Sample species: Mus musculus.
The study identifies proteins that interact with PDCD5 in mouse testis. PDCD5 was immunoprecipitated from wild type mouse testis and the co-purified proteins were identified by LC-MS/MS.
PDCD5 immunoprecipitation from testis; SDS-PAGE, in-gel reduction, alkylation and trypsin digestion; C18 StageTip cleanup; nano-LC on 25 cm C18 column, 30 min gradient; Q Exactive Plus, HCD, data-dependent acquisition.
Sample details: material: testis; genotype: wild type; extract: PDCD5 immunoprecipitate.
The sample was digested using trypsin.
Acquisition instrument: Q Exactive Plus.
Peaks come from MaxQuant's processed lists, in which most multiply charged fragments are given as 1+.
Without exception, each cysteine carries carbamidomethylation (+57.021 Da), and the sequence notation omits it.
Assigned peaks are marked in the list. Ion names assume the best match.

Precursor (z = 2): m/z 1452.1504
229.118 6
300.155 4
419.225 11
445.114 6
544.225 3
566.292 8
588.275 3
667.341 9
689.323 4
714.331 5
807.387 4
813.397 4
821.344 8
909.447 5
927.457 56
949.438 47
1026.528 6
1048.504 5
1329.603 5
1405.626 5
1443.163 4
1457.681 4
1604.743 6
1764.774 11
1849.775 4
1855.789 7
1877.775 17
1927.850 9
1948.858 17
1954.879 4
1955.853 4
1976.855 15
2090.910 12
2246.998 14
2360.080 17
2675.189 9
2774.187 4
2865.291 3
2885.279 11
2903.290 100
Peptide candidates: no confident match
Measured neutral mass: 2902.286 Da